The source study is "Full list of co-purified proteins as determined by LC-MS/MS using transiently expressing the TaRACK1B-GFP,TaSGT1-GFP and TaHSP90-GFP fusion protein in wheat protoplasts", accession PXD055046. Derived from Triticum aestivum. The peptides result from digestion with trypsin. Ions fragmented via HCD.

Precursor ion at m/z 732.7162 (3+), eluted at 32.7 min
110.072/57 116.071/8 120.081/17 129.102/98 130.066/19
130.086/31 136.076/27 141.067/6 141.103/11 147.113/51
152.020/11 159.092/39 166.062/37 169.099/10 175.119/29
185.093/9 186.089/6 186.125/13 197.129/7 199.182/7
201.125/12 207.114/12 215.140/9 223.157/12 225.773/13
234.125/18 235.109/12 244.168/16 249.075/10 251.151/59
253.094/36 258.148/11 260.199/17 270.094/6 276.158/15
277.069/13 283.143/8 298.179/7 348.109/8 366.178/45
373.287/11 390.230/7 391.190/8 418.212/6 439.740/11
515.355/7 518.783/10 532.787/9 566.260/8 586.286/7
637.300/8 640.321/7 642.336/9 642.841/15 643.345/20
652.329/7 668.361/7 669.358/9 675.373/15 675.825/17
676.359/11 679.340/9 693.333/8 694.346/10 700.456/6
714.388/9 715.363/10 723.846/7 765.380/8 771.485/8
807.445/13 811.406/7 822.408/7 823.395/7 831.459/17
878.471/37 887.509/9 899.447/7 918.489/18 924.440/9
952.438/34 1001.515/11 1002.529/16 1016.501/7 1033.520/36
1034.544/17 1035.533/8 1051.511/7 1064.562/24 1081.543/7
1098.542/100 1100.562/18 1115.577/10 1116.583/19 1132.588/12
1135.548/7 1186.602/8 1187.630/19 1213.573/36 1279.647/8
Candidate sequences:
1. KLGEHEIAWVDSGVGKVDEK - 0.99
Modified residues: none
Molecular formula: C97H154N26O32
Monoisotopic mass: 2195.1222 Da
Bond coverage: 11 of 19
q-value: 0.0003
Peak identities: {"y1": 147.113, "y2": 276.158, "y3": 391.190, "y6": 675.373, "y8": 831.459, "y9": 918.489, "y10": 1033.520, "y11": 1132.588, "b6": 694.346, "b7": 807.445, "b8": 878.471, "b8²⁺": 439.740, "b9": 1064.562, "b9²⁺": 532.787, "y1-H2O": 129.102, "y1-NH3": 130.086, "y2-H2O": 258.148, "y2-NH3²⁺": 130.066, "y10-NH3": 1016.501, "y11-NH3": 1115.577, "b3-H2O²⁺": 141.103, "imm(H)": 110.072, "imm(W)": 159.092}